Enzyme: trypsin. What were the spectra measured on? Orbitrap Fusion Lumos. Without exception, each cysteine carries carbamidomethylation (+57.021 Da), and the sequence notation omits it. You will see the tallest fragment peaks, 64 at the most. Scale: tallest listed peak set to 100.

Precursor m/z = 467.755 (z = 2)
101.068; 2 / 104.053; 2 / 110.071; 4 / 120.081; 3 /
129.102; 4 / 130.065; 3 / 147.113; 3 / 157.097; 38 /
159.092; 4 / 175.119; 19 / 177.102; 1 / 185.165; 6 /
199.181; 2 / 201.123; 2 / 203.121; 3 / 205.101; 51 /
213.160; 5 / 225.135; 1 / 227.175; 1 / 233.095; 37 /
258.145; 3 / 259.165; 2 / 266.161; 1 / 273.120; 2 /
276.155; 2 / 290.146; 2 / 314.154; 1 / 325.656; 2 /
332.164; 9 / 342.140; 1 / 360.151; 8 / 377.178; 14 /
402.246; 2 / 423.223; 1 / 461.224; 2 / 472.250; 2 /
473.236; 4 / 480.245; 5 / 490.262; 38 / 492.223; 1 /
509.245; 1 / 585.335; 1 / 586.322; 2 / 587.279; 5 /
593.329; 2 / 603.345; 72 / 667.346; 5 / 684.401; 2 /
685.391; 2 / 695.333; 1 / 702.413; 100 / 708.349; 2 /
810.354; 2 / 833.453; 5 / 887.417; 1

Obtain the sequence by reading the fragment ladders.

The precursor's neutral mass is 933.495 Da, given m/z 467.755 and charge 2+.

y ladder, starting at 19.018 for water plus a proton, read from the C-terminus:
y1 175.119: +156.101 = R
y2 290.146: +115.027 = D
y3 377.178: +87.032 = S
y4 490.262: +113.084 = L/I
y5 603.345: +113.083 = L/I
y6 702.413: +99.068 = V
y7 833.453: +131.040 = M
From the last y ion to the intact peptide (MH+): 101.05 = T

b series, N-terminal residue first, counted from a proton (1.007):
b2 233.095: +232.088 = possibly M + T (order not shown)
b3 332.164: +99.069 = V

The spectrum is assigned to TMVLISDR, calculated mass 933.495 Da. These steps cannot tell L from I.

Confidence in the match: firm, 99%
Peak assignments: 175.119 (y1), 290.146 (y2), 377.178 (y3), 490.262 (y4), 603.345 (y5), 702.413 (y6), 833.453 (y7), 233.095 (b2), 332.164 (b3), 273.120 (y2-NH3), 360.151 (y3-NH3), 472.250 (y4-H2O), 473.236 (y4-NH3), 585.335 (y5-H2O), 586.322 (y5-NH3), 684.401 (y6-H2O), 685.391 (y6-NH3), 314.154 (b3-H2O), 205.101 (a2), 185.165 (internal VL-CO), 199.181 (internal LI-CO), 201.123 (internal IS), 213.160 (internal VL), 227.175 (internal LI), 104.053 (imm. M)
Probable co-eluting peptide: HKENWDIGFEK (3+), giving 147.113 (y1), 266.161 (b2), 276.155 (y2), 423.223 (y3), 480.245 (y4), 509.245 (b4), 593.329 (y5), 810.354 (b6)